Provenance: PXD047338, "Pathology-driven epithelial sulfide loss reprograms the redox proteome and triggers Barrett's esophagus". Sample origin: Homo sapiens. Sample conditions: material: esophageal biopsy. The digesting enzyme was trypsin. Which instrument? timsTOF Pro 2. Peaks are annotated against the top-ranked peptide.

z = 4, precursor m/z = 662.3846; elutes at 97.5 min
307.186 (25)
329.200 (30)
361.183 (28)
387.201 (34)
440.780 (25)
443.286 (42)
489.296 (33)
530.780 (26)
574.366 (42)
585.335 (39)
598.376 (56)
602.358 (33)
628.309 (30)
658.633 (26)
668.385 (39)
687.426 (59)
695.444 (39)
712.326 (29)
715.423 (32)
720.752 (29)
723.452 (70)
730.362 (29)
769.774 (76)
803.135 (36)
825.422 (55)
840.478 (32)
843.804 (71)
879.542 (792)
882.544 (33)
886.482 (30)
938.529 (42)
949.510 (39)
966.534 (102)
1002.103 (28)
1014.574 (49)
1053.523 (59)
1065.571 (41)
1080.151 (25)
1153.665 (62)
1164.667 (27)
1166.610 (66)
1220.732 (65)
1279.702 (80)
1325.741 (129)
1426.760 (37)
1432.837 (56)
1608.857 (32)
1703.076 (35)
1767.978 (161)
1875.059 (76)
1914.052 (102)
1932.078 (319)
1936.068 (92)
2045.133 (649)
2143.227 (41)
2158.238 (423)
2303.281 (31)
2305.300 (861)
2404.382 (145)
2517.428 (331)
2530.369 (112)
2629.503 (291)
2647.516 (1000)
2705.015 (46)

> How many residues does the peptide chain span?
24 residues long.

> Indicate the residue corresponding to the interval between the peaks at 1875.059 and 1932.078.
The residue mass of glycine (G) is 57.021, which matches the gap of 57.019.

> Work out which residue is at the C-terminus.
Arginine, written R.

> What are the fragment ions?
361.18 [int. NVF]; 574.37 [a5]; 585.34 [b5-NH3]; 598.38 [y5]; 602.36 [b5]; 668.39 [y12++]; 879.54 [y8]; 966.53 [y18++]; 1014.57 [y19-NH3++]; 1220.73 [y11]; 1426.76 [b13]; 1432.84 [y13]; 1767.98 [b16]; 1875.06 [y17]; 1914.05 [y18-H2O]; 1932.08 [y18]; 1936.07 [b18]; 2045.13 [y19]; 2158.24 [y20]; 2305.30 [y21]; 2404.38 [y22]

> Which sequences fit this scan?
KNVFIIGATNRPDIIDPAILRPGR
Confidence: 0.99
Close rivals: -

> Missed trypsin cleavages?
1: after K1.